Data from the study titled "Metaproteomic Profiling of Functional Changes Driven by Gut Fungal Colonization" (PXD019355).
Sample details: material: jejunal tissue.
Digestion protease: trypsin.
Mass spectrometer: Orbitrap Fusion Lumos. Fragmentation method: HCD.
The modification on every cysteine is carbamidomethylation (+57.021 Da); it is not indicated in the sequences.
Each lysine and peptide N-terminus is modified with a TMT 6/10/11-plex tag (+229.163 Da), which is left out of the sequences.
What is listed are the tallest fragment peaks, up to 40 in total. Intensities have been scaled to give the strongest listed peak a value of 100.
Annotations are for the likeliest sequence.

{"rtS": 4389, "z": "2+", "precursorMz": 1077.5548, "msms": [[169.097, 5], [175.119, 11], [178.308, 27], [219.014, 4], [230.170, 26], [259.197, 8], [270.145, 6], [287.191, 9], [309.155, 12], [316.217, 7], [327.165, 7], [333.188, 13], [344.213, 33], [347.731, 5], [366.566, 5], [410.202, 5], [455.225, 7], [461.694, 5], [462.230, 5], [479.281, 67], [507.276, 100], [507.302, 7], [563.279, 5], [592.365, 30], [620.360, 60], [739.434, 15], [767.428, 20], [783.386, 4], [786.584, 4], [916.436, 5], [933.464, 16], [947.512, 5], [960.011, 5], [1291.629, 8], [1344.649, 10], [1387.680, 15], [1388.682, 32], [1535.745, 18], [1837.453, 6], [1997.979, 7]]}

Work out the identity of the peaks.
175.119 = y1+ +R | 333.188 = y3+ +AS | 462.230 = y4+ +E | 563.279 = y5+ +T | 933.464 = y9+ | 1387.680 = y13+ | 287.191 = b1+ +G | 344.213 = b2+ +G | 507.276 = b3+ +Y | 620.360 = b4+ +I | 767.428 = b5+ +F | 916.436 = y9-NH3+ | 947.512 = b7-H2O+ | 259.197 = a1+ | 316.217 = a2+ | 479.281 = a3+ | 592.365 = a4+ | 739.434 = a5+ | 169.097 = internal PA | 270.145 = internal PAT | 309.155 = internal PTQ-H2O | 327.165 = internal PTQ | 455.225 = internal PTQQ | 230.170 = tag ion

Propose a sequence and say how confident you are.
GGYIFPTQQPATTTEASR
Confidence: 0.99
Other contenders: none